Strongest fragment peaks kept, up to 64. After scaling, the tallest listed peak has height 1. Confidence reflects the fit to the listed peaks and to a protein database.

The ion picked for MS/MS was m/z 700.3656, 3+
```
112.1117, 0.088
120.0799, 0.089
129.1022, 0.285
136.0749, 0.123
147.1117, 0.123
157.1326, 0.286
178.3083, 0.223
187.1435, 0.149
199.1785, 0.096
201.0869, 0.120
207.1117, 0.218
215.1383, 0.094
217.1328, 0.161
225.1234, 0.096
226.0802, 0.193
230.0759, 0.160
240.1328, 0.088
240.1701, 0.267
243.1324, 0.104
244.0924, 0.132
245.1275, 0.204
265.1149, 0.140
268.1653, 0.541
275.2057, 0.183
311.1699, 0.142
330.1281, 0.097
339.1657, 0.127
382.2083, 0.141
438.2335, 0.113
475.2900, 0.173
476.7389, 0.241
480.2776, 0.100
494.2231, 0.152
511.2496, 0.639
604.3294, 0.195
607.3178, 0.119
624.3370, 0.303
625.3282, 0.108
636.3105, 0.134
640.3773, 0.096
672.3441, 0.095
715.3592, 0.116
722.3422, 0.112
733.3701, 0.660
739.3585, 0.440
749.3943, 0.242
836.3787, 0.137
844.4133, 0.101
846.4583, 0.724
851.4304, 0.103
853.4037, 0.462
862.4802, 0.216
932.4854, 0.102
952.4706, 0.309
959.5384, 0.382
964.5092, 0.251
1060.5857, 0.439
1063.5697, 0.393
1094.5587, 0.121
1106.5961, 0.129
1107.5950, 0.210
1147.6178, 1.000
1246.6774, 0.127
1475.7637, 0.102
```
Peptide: (+26)-LQNELDNVSTLLEEAEKK (good)
Error: -2.1 ppm | Intensity explained: 67% | Backbone bonds with an ion: 15 of 17 | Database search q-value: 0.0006 | From protein: Myosin-10 (Myh10, Q61879) | Protein positions: 1285-1302 | Taxon: Mus musculus
Matched peaks: y1 147.1117, y2 275.2057, y4 475.2900, y5 604.3294, y6 733.3701, y7 846.4583, y8 959.5384, y8(2+) 480.2776, y9 1060.5857, y10 1147.6178, y11 1246.6774, y13 1475.7637, b2 268.1653, b3 382.2083, b4 511.2496, b5 624.3370, b6 739.3585, b7 853.4037, b8 952.4706, y1-H2O 129.1022, y6-H2O 715.3592, b4-NH3 494.2231, b6-NH3 722.3422, b7-NH3 836.3787, a1 112.1117, a2 240.1701, internal TL-CO 187.1435, internal EA 201.0869, internal TL 215.1383, internal EL-H2O 225.1234, internal NE-H2O 226.0802, internal DN 230.0759, internal EL 243.1324, internal NE 244.0924, internal EEA 330.1281

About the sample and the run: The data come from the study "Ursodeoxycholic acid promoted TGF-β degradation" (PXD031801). The sample comes from Mus musculus. Enzyme: trypsin. Peptides were fragmented with HCD and the spectra were recorded on Orbitrap Fusion Lumos.